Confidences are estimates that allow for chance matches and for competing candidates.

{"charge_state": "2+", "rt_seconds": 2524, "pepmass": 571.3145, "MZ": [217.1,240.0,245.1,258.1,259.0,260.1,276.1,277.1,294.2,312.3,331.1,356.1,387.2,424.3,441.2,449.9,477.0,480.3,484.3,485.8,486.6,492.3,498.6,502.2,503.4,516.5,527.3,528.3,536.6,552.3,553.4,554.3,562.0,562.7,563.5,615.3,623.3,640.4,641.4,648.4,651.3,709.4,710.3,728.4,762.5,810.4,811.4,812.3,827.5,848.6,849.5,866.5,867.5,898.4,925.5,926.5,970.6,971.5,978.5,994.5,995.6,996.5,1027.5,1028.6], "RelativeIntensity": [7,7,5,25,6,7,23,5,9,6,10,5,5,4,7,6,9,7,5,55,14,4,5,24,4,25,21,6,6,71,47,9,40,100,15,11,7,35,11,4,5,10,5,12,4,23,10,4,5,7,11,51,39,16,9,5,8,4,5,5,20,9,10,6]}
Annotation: y2 +EK 276.1; y4 +PE 502.2; y5 +L 615.3; b4 527.3; b5 +L 640.4; b7 +PE 866.5; y2-H2O 258.1; y3-H2O 387.2; y4-H2O 484.3; b5-NH3 623.3; b7-H2O 848.6; b7-NH3 849.5; b8-NH3 978.5; a6 709.4; b8 or y8-H2O 995.6; p-H2O(2+) 562.7; y4 M+1 503.4; b4 M+1 528.3; b5 M+1 641.4
Suggested sequence: QRLELPEEK (95%)
Modified residues: none
Molecular formula: C49H84N14O17
Calculated monoisotopic mass: 1140.6139 Da
Bonds covered: 3 of 8
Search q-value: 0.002
From protein: Beta-ketoacyl-[acyl-carrier-protein] synthase III (fabH, A0A7V9Z6G1)
Residues the ladder does not order: Q1-E4, P6-E7, E8-K9

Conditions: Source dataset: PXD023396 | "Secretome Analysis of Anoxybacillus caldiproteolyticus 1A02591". Sampled organism(s): Thermaerobacillus caldiproteolyticus. Secreted proteases of a thermophilic deep-sea hydrothermal vent bacterium were surveyed to understand its role in organic nitrogen degradation. The strain was grown in casein medium and the culture supernatant proteome was analysed in a single run. Conditions of this sample: strain: 1A02591; material: culture supernatant (secretome); medium: casein medium (0.3% casein, 0.2% yeast extract, artificial seawater, pH 7.5); time: 12 h growth at 55°C; extract: TCA/acetone precipitated proteins, trypsin digest; genome: JAEILW000000000. Digestion: trypsin. Recorded with CID fragmentation (instrument: LTQ Orbitrap Elite). Fragment tolerance: 0.5 m/z.